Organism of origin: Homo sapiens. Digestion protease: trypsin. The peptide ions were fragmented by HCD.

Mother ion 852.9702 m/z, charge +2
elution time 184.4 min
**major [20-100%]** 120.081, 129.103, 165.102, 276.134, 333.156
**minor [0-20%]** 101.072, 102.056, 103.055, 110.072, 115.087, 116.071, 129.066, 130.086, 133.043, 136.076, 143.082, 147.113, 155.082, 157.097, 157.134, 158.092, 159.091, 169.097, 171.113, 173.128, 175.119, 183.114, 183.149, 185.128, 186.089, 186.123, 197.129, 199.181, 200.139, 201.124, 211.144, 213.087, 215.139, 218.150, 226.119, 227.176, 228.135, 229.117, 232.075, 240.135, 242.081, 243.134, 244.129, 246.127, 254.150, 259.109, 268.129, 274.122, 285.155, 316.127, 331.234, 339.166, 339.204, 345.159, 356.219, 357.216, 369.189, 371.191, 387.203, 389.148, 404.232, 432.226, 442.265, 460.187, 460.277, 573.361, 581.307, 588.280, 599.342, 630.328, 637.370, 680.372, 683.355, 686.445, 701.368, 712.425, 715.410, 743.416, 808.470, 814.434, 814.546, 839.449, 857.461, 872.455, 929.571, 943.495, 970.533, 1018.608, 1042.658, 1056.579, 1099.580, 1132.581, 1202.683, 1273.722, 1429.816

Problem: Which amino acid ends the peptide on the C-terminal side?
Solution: K = lysine.

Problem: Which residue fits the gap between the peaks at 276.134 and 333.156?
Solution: The gap equals 57.022 and corresponds to glycine (G), which has a residue mass of 57.021.

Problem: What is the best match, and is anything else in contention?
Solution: FQGVAC[+57.0215]LDKLIELAK
Conf.: 99%
Not ruled out: none in contention

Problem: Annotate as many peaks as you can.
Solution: 101.072: imm Q; 102.056: imm E; 120.081: imm F; 129.103: y1-H2O; 130.086: y1-NH3; 133.043: imm C(cam); 147.113: y1; 157.097: internal-GV; 157.134: internal-LA-CO; 158.092: internal-QG-CO; 171.113: internal-VA; 185.128: internal-LA; 186.089: internal-QG; 199.181: internal-LI-CO; 200.139: y2-H2O; 201.124: y2-NH3; 215.139: internal-IE-CO; 218.150: y2; 227.176: internal-LI; 228.135: internal-GVA; 229.117: internal-LD; 232.075: internal-AC[+57.0215]; 243.134: internal-IE; 244.129: internal-DK; 246.127: internal-C[+57.0215]L-CO; 259.109: b2-NH3; 274.122: internal-C[+57.0215]L; 276.134: b2; 285.155: internal-QGV; 316.127: b3-NH3; 331.234: y3; 333.156: b3; 345.159: internal-AC[+57.0215]L; 356.219: internal-LIE; 357.216: internal-LDK; 389.148: internal-C[+57.0215]LD; 404.232: a4; 432.226: b4; 442.265: y4-H2O; 460.187: internal-AC[+57.0215]LD; 460.277: y4; 573.361: y5; 637.370: y11 2+; 686.445: y6; 715.410: y13 2+; 814.546: y7; 929.571: y8; 1042.658: y9; 1132.581: b10; 1202.683: y10; 1273.722: y11; 1429.816: y13

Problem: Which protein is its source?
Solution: Myeloid cell nuclear differentiation antigen (MNDA, P41218), residues 56 to 70.